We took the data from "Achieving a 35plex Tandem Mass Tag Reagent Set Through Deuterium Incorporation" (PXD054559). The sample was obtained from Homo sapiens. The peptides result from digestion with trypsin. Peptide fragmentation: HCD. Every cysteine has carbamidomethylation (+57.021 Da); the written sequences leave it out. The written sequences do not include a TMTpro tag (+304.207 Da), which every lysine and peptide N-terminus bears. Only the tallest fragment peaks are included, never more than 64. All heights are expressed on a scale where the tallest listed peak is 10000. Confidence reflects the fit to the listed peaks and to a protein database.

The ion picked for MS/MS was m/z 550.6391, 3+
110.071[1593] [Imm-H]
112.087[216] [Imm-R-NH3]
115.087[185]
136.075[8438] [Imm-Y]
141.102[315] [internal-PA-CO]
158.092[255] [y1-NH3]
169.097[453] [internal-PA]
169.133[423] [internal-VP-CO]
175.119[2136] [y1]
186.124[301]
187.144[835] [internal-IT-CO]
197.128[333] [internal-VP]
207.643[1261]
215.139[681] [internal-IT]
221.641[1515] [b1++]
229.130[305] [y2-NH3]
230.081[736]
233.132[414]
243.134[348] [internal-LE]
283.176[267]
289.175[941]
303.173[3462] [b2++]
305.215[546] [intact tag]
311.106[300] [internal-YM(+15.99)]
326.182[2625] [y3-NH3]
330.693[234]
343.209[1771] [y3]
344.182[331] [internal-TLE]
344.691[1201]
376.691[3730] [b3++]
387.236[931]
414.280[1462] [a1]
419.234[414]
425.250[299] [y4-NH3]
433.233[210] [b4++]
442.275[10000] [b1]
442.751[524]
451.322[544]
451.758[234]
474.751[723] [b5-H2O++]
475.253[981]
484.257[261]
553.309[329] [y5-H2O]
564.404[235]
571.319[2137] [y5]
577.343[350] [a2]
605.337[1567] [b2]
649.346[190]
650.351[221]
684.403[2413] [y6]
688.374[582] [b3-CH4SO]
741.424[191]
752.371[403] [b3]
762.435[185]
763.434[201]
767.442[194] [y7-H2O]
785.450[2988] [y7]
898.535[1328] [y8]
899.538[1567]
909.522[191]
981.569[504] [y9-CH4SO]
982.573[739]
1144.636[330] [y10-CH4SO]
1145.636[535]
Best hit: HYM(+15.99)ITLEVPAR
Chance of being right: 0.99
Chemical formula: C68[13C]7H121N17[15N]2O20S | Monoisotopic mass: 1648.8932 Da | Precursor error: +1.4 ppm | Matched intensity: 80% | Protein: Mitochondrial chaperone BCS1 (BCS1L, Q9Y276) | Position in protein: 46-56 | Protein's organism: Homo sapiens